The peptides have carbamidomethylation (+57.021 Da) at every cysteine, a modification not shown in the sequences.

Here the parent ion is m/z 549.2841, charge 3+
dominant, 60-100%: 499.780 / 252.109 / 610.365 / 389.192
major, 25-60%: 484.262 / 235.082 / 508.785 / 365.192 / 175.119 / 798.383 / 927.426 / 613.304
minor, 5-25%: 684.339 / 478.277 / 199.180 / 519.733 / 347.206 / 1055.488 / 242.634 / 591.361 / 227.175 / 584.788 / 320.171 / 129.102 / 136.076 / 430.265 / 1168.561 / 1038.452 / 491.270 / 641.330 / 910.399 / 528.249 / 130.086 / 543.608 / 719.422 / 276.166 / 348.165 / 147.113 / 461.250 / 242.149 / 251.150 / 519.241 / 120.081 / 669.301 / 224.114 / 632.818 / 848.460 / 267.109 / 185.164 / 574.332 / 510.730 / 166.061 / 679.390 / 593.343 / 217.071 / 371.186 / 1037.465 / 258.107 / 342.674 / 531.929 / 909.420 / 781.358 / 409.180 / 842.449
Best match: NHIILQENAQ[+0.9840]HATR (prob. 99%)
Mods: deamidation on Q10 | Formula: C69H112N24O23 | Monoisotopic mass: 1644.8332 Da | Intensity explained: 62% | Bond coverage: 12 of 13 | Taxon: Homo sapiens | Neutral mass: 1644.830 Da | Order not shown by the fragments: N1-H2
Marked peaks:
y1	175.119
II-CO internal	199.180
a2	224.114
II internal	227.175
b2-NH3	235.082
LQ internal	242.149
y4++	242.634
HI internal	251.150
b2	252.109
QE internal	258.107
Q[+0.9840]H internal	267.109
y2	276.166
y6++	342.674
y3	347.206
b3-NH3	348.165
b3	365.192
AQ[+0.9840]HA internal	409.180
b4-NH3	461.250
b4	478.277
y4	484.262
y9-H2O++	519.241
y9-NH3++	519.733
y9++	528.249
precursor-NH3+++	543.608
b5-NH3	574.332
y10++	584.788
b5	591.361
y5	613.304
y11-NH3++	632.818
y11++	641.330
y6	684.339
b6	719.422
y7-NH3	781.358
y7	798.383
b7	848.460
y8-H2O	909.420
y8-NH3	910.399
y8	927.426
y9-H2O	1037.465
y9-NH3	1038.452
y9	1055.488
y10	1168.561

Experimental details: The sample is from Homo sapiens. Sample details: run type: fraction series; strain: HEK293; material: cells; dose: 250 µg peptide; fraction: 06. The digesting enzyme was trypsin. Note that fragmentation was by HCD.